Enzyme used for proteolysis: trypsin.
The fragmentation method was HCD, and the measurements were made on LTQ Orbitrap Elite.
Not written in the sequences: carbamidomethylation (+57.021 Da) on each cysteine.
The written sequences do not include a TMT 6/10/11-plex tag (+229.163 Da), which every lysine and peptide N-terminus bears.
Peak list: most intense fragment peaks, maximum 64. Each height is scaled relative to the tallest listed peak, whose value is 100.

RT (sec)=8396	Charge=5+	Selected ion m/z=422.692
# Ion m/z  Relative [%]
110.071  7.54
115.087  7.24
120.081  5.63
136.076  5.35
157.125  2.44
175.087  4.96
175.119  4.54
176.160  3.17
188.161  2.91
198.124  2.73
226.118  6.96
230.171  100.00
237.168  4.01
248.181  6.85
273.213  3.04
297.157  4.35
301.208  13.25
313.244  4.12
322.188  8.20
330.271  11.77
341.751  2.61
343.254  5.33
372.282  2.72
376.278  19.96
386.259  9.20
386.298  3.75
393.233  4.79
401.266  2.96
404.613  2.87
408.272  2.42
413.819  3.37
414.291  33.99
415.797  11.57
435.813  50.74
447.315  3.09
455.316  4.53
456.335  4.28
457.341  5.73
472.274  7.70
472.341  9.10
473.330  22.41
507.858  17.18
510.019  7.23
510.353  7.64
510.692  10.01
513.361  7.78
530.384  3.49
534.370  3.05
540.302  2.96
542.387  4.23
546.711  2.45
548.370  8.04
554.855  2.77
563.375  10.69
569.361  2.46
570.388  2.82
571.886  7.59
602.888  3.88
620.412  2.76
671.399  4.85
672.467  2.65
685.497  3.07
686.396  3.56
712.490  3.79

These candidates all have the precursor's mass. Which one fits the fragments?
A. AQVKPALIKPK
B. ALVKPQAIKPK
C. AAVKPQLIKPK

B. Matched b and y ions stand at 6 for A, 13 for B and 6 for C.

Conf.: almost certain, 99%
Ions assigned: 198.124: int. PQ-CO, 226.118: int. PQ, 230.171: cleaved tag, 237.168: y2^2+, 273.213: a1, 297.157: int. PQA, 301.208: b1, 376.278: y1, 386.298: a2, 414.291: b2, 415.797: y3^2+, 435.813: b4^2+, 455.316: y2-H2O, 472.341: y4^2+, 473.330: y2, 507.858: y5^2+, 513.361: b3, 542.387: int. AIK, 548.370: b6^2+, 563.375: y6-NH3^2+, 571.886: y6^2+, 620.412: y7^2+